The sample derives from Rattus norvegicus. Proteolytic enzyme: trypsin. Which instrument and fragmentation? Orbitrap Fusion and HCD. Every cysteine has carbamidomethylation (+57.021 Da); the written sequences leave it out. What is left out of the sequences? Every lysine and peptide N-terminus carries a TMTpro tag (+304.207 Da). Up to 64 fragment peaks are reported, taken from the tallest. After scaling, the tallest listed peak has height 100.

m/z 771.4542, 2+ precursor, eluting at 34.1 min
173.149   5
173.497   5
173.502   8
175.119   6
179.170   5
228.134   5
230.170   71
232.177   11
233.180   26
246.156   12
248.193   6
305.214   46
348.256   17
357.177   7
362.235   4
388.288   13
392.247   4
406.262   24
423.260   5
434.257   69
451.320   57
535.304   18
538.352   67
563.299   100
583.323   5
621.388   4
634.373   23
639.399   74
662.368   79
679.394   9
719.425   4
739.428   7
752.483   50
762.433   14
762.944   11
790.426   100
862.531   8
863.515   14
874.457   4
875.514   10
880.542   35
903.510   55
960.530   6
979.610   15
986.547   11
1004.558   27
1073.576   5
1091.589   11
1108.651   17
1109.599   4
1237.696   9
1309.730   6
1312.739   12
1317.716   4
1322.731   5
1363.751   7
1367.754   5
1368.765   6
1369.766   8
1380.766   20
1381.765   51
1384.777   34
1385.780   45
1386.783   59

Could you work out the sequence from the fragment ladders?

In neutral form, the 2+ precursor at m/z 771.4542 has a mass of 1540.894 Da.

y fragments, read from the C-terminus, starting with one water and one proton (19.018):
y1 451.320: +432.302 = K(+304.21)
y2 538.352: +87.032 = S
y3 639.399: +101.047 = T
y4 752.483: +113.084 = L/I
y5 880.542: +128.059 = Q
y6 979.610: +99.068 = V
y7 1108.651: +129.041 = E
Mass difference, last y ion to MH+: 433.25 = E with the terminal +304.21

We read the b series from the N-terminus, starting from a proton (1.007):
b1 434.257: +433.250 = E with the terminal +304.21
b2 563.299: +129.042 = E
b3 662.368: +99.069 = V
b4 790.426: +128.058 = Q
b5 903.510: +113.084 = L/I
b6 1004.558: +101.048 = T
b7 1091.589: +87.031 = S
Delta mass, final b ion to full peptide (MH+ minus water): 432.30 = K(+304.21)

The sequence assigned to this spectrum is EEVQLTSK, and its computed mass is 1540.896 Da. Telling L from I takes more than these masses.

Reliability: 99%
Annotation: 563.30 b2 | 790.43 b4 | 662.37 b3 | 639.40 y3 | 434.26 b1 | 538.35 y2 | 451.32 y1 | 903.51 b5 | 752.48 y4 | 305.21 whole tag | 880.54 y5 | 1004.56 b6 | 406.26 a1 | 634.37 a3 | 535.30 a2 | 1108.65 y7 | 979.61 y6 | 863.52 y5-NH3 | 762.43 a4 | 1091.59 b7 | 762.94 p-NH3^2+ | 986.55 b6-H2O | 875.51 a5 | 862.53 y5-H2O | 357.18 internal EVQ | 1073.58 b7-H2O | 228.13 internal VQ | 621.39 y3-H2O